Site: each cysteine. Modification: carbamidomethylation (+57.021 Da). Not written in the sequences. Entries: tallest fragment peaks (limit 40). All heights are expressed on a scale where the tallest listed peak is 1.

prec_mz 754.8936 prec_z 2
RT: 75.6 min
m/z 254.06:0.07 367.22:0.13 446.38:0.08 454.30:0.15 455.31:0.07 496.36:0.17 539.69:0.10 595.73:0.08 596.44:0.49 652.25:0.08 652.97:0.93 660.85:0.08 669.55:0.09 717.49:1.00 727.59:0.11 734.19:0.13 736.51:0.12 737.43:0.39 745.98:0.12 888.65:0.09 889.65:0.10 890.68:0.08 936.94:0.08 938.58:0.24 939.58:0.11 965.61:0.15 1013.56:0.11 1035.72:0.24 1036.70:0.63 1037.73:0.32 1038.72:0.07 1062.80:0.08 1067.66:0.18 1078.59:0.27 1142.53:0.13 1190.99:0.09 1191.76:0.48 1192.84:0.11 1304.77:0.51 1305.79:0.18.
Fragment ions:
1013.56 y9
1142.53 y10
254.06 b2
367.22 b3
496.36 b4
965.61 b8
1078.59 b9
1191.76 b10
1304.77 b11
745.98 parent-H2O 2+
1192.84 b10 iso1
1305.79 b11 iso1
Proposed sequence: (+26.02)-NLLEDPEQLLLEG (prob. 85%)
Mods: an acetaldehyde adduct on the N-terminus | Theoretical neutral mass: 1507.7770 Da | Error: -2.9 ppm | Backbone bonds with an ion: 7 of 12 | Protein match: Dihydrolipoyllysine-residue succinyltransferase component of 2-oxoglutarate dehydrogenase complex (odhB, P16263) | Protein positions: 405-417 | Taxon: Bacillus subtilis | Stretches of unproven order: N1-L2, D5-Q8, E12-G13

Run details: Taxon: Bacillus subtilis subsp. subtilis str. 168. Conditions of this sample: strain: 168 trp+; material: cells (intracellular proteins); extract: Lys-C digest; method: LTQ Orbitrap Elite, CID. Precursor fragmentation: CID. MS2 resolution: low (0.5 m/z tolerance).